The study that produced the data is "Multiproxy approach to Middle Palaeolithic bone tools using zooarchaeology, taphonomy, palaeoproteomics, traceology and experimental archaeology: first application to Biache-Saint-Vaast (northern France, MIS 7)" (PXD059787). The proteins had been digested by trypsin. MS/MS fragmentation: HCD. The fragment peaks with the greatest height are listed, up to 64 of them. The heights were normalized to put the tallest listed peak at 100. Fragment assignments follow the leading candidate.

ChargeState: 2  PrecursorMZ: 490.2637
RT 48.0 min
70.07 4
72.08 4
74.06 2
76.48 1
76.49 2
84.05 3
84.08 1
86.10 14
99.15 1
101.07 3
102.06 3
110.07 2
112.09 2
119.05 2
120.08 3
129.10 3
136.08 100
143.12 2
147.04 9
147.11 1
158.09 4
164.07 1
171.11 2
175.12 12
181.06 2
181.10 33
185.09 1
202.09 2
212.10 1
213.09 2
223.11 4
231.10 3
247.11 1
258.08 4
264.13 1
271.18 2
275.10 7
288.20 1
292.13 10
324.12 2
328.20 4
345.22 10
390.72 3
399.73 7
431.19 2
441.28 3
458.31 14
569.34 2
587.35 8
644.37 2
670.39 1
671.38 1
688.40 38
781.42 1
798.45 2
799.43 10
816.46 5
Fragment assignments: 175.12: y1, 288.20: y2, 345.22: y3, 458.31: y4, 587.35: y5, 688.40: y6, 816.46: y7, 292.13: b2, 158.09: y1-NH3, 271.18: y2-NH3, 328.20: y3-NH3, 441.28: y4-NH3, 569.34: y5-H2O, 670.39: y6-H2O, 671.38: y6-NH3, 798.45: y7-H2O, 799.43: y7-NH3, 399.73: y7-H2O^2+, 275.10: b2-NH3, 264.13: a2, 143.12: internal-LG-CO, 171.11: internal-LG, 213.09: internal-TE-H2O, 231.10: internal-TE, 74.06: imm. T, 84.05: imm. E-H2O, 86.10: imm. L/I, 101.07: imm. Q, 102.06: imm. E, 112.09: imm. R-NH3, 136.08: imm. Y
Call: YQTELGLR
Reliability: 99%
Chemical formula: C43H70N12O14
Calculated monoisotopic mass: 978.5134 Da
Explained intensity: 75%
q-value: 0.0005
Measured neutral mass: 978.513 Da
Residues whose order the peaks leave open: none